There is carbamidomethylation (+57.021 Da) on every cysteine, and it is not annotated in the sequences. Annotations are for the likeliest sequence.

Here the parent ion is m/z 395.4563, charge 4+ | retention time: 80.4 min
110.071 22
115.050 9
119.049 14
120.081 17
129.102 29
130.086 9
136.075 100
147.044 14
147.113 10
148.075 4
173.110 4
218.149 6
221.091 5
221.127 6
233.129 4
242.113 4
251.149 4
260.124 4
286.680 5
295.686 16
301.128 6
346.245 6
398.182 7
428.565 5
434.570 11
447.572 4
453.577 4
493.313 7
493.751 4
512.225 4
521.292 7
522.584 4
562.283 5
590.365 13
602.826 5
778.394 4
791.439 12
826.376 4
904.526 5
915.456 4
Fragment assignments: y1 +K = 147.11, y2 +A = 218.15, y3 +K = 346.25, y4 +F = 493.31, y5 +P = 590.37, y5^2 = 295.69, y8 +GGS = 791.44, y9 +I = 904.53, y10^2 +H = 521.29, y11^2 +Y = 602.83, y12^3 +P = 434.57, y13^3 +G = 453.58, b2 +YG = 221.09, y1-H2O = 129.10, y1-NH3 = 130.09, int. GG = 115.05, int. GSP = 242.11, int. HI = 251.15, int. YH = 301.13, int. PYH = 398.18, H immonium = 110.07, F immonium = 120.08, Y immonium = 136.08
Hits: {"YGGPYHIGGSPFKAK": 0.99}
Molecular formula: C75H107N19O19
Precursor mass error: -1.9 ppm
Matched intensity: 77%
Source protein: Filamin-A (FLNA, P21333)
Position in protein: 2501-2515
Species: Homo sapiens

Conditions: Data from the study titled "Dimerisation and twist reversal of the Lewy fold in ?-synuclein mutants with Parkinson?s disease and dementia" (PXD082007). Organism of origin: Homo sapiens. Sample details: material: brain; extract: sarkosyl-insoluble fraction; method: label-free LC-MS/MS, Q Exactive Plus. The proteins underwent trypsin digestion. Precursors were fragmented using HCD.